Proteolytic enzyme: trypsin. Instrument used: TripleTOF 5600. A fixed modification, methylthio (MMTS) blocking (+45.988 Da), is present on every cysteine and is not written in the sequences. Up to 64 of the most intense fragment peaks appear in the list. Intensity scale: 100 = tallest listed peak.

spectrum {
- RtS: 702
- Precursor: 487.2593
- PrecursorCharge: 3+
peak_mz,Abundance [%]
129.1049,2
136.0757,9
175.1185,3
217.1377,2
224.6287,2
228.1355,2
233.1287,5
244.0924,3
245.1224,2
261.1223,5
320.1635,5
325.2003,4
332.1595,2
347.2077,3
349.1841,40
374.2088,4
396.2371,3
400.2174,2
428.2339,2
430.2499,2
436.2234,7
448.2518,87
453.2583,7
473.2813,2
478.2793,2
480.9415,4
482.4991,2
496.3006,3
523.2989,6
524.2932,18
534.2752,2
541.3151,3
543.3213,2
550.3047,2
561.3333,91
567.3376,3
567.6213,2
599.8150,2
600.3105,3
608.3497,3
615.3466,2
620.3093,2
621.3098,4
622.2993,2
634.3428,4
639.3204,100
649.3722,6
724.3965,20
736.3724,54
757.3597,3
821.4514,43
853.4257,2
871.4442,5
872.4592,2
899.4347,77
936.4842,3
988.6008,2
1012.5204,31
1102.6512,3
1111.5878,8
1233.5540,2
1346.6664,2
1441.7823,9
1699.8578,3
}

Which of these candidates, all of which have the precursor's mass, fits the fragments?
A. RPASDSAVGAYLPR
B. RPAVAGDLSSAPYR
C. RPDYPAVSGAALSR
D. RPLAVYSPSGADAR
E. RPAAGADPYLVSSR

E = RPAAGADPYLVSSR.

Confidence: 99%
What each peak is: imm Y = 136.0757, y1 = 175.1185, y4^2+ = 224.6287, int(PY-28) = 233.1287, int(GAD) = 244.0924, y2-17 = 245.1224, int(PY) = 261.1223, b7^2+ = 320.1635, b3 = 325.2003, y3-17 = 332.1595, y3 = 349.1841, int(PYL) = 374.2088, b4 = 396.2371, y4 = 448.2518, b5 = 453.2583, a6 = 496.3006, b6 = 524.2932, y5-18 = 543.3213, y5 = 561.3333, b12^2+ = 599.8150, b7-18 = 621.3098, b7-17 = 622.2993, b7 = 639.3204, y6 = 724.3965, b8 = 736.3724, y7 = 821.4514, a9 = 871.4442, b9 = 899.4347, y8 = 936.4842, b10 = 1012.5204, b11 = 1111.5878